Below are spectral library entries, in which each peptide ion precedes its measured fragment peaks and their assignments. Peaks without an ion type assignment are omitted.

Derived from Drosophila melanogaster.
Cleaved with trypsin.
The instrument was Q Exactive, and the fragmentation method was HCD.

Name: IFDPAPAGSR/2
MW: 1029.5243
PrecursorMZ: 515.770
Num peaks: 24
101.071 3 int. AG-28
120.081 33 immonium F
129.066 3 int. AG
141.102 8 int. PA-28
158.092 2 y(1)-17
169.097 9 int. PA
175.119 8 y(1)
185.092 3 int. DP-28
213.087 5 int. DP
233.165 35 a(2)
235.108 3 int. FD-28
244.135 10 y(5)(2+)
261.159 9 b(2)
263.103 3 int. FD
284.123 4 int. DPA
328.179 6 y(7)(2+)
376.187 5 b(3)
390.211 2 y(4)
470.237 5 y(5)-17
487.261 32 y(5)
558.300 8 y(6)
655.352 100 y(7)
770.376 16 y(8)
917.442 5 y(9)
P(correct): 99%

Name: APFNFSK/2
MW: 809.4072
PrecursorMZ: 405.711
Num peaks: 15
120.081 65 immonium F
129.102 53 y(1)-18
130.086 24 y(1)-17
141.102 50 a(2)
147.113 40 y(1)
169.097 22 b(2)
234.145 32 y(2)
359.170 31 int. PFN
370.192 100 y(6)(2+)
381.214 26 y(3)
409.184 12 int. FNF
495.255 46 y(4)
506.238 9 int. PFNF
642.324 96 y(5)
739.374 22 y(6)
P(correct): 99%